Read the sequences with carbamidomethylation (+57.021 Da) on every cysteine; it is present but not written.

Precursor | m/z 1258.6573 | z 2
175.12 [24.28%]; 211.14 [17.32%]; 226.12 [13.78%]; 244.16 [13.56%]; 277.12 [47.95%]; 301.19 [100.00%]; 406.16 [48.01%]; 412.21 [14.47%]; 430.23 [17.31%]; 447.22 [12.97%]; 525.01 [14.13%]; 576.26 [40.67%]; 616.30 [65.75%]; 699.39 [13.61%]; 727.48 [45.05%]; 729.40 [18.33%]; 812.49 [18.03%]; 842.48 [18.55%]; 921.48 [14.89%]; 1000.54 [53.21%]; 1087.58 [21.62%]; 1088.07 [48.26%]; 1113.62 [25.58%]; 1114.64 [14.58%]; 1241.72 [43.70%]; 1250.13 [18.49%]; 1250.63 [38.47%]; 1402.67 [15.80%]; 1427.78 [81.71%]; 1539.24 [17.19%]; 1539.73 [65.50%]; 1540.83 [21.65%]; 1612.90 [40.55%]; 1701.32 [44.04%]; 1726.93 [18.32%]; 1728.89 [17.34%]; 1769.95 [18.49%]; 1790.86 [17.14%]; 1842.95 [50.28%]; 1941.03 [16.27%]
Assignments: [(244.16, "y2 +PK"), (301.19, "y3 +G"), (430.23, "y4 +E"), (616.30, "y5 +W"), (729.40, "y6 +I"), (842.48, "y7 +I"), (1000.54, "y9 +SA"), (1113.62, "y10 +L"), (1241.72, "y11 +K"), (1427.78, "y13 +GE"), (1726.93, "y16 +DAL"), (921.48, "y17(2+) +D"), (1941.03, "y18 +V"), (447.22, "b4"), (576.26, "b5 +E"), (412.21, "y4-18"), (1250.13, "p-17(2+)"), (277.12, "internal FE"), (406.16, "internal FEE"), (1250.63, "p-17(2+) isotope")]
Putative IDs: {"AVFEEVDDALGEKLSAIIWEGPK": 0.90}
Calculated monoisotopic mass: 2515.2846 Da
Precursor error: +6.1 ppm
Backbone bonds with an ion: 14 of 22

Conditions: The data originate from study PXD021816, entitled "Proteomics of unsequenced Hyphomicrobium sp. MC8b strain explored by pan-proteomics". Sampled organism(s): Hyphomicrobium sp. MC8b. Experimental condition: strain: MC8b; material: cells; medium: mineral minimal medium; time: exponential phase; genome: PRJEB40967. Proteins were subjected to digestion with trypsin. Measurements were performed with Q Exactive HF as the instrument.